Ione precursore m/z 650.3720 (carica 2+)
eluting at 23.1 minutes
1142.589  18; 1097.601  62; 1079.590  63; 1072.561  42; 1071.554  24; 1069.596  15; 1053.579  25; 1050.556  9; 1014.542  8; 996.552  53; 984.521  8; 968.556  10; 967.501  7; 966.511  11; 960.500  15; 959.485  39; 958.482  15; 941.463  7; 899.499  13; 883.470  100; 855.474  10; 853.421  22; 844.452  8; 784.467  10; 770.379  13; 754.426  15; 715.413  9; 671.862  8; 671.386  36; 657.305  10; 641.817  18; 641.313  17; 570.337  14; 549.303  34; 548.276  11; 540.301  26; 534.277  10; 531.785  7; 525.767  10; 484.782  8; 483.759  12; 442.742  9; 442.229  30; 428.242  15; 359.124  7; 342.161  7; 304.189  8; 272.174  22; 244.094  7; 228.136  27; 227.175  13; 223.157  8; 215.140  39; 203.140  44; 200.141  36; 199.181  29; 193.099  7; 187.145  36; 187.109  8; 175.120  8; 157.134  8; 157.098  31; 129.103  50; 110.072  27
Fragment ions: 203.14 is y2; 304.19 is y3; 227.18 is b2; 754.43 is b6; 883.47 is b7; 996.55 is b8; 1097.60 is b9; 549.30 is b9++; 1079.59 is b9-H2O; 540.30 is b9-H2O++; 199.18 is a2; 855.47 is a7; 968.56 is a8
Shortlist:
1. LIERQNEITLA | 0.99
Mods: none
Formula: C56H98N16O19
Calculated monoisotopic mass: 1298.7194 Da
Share of listed intensity explained: 35%
Bond coverage: 5 of 10
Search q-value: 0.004
From protein: tRNA-2-methylthio-N(6)-dimethylallyladenosine synthase (miaB, A0A1M6BN26)
Neutral mass: 1298.729 Da
Specificity: one end was not made by the enzyme
Order not shown by the fragments: E3-N6, L10-A11

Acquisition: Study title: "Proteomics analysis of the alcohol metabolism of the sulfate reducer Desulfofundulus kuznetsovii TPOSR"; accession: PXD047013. Organism: Desulfofundulus sp. TPOSR. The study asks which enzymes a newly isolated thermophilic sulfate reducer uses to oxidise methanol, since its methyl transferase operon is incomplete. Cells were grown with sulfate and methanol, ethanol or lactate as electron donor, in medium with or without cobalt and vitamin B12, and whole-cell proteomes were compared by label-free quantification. Sample conditions: strain: TPOSR (DSM 110707); genome: GCF_011393055.1; material: cells; treatment: methanol (20 mM) as electron donor; time: mid-exponential phase. The peptides come from proteins digested with trypsin. The fragmentation method was HCD, and the measurements were made on Orbitrap Exploris 480.